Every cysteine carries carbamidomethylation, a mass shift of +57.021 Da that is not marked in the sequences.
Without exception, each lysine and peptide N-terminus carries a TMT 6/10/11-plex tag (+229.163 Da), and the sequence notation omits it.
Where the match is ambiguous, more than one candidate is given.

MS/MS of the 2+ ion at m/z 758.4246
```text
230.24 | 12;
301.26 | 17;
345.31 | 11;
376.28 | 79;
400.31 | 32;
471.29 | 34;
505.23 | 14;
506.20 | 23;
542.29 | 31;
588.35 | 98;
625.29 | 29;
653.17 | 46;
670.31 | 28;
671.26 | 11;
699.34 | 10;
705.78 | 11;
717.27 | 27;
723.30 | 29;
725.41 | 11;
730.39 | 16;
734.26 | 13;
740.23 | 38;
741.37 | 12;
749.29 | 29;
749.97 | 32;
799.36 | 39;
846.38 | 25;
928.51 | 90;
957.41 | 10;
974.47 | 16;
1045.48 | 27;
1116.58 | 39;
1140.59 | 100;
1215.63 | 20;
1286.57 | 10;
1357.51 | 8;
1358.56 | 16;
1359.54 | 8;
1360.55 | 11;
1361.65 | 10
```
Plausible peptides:
1. AVAAQEEPDK: confident, 99%
Modifications: only the fixed ones | Calculated mass: 1514.8346 Da | Intensity explained: 68% | Bonds covered: 8 of 9 | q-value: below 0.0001 | From protein: Lysine-specific demethylase 9 (Rsbn1, Q80T69) | Residues: 60-69
Peak identities: 1140.59 = b9, 588.35 = y3, 928.51 = b7, 376.28 = y1, 799.36 = b6, 1116.58 = y8, 471.29 = b3, 400.31 = b2, 542.29 = b4, 749.29 = prec-H2O++, 670.31 = b5, 717.27 = y4, 1045.48 = y7, 846.38 = y5, 1215.63 = y9, 301.26 = b1, 974.47 = y6, 671.26 = b5 isotope, 699.34 = y4-H2O, 957.41 = y6-NH3

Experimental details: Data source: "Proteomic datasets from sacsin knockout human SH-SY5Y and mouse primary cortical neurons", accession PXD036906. Species: Mus musculus. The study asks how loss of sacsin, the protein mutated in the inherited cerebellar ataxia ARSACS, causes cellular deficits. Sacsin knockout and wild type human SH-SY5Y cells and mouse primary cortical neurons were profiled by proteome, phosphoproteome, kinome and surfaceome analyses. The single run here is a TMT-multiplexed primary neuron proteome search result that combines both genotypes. Digestion protease: trypsin. Tandem mass spectra were obtained by CID. Fragments were measured at unit resolution, so match them within 0.5 m/z.